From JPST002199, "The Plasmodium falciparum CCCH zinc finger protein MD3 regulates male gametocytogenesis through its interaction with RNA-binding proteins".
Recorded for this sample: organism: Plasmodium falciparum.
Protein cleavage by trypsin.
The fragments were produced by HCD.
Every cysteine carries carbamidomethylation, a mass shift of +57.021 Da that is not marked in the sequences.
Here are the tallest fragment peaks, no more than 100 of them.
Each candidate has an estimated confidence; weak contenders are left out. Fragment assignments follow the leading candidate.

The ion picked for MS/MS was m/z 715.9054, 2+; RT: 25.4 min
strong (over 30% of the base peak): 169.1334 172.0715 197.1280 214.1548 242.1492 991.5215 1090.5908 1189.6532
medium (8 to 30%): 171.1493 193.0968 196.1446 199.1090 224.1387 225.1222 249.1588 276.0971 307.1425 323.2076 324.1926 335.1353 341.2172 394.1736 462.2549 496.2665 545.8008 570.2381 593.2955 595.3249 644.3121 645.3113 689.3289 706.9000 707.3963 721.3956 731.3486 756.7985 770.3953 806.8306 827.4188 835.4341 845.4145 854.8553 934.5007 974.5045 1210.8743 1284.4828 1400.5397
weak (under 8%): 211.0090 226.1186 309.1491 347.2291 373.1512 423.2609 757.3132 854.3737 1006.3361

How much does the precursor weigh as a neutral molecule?
A neutral mass of 1429.796 Da follows from (m/z − 1.00728) × 2.

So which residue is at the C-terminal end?
Residue: lysine (K).

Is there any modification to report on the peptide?
No, none.

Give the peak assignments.
214.15: a2 | 991.52: y9 | 242.15: b2 | 1090.59: y10 | 1189.65: y11 | 835.43: y7 | 224.14: b2-H2O | 341.22: b3 | 707.40: prec-NH3++ | 323.21: b3-H2O | 706.90: prec-H2O++ | 593.30: y5 | 545.80: y10++ | 721.40: y6 | 324.19: b3-NH3 | 934.50: y8 | 496.27: y9++ | 225.12: b2-NH3 | 462.25: y4 | 974.50: y9-NH3 | 423.26: b4-NH3 | 347.23: y3

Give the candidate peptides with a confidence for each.
QIVVGVNKMDTVK
Probability correct: 0.99

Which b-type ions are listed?
b2 and b3.

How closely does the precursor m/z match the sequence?
Error 0.0 ppm vs. calculated m/z 715.9054.

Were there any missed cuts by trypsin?
1 in total, after K8.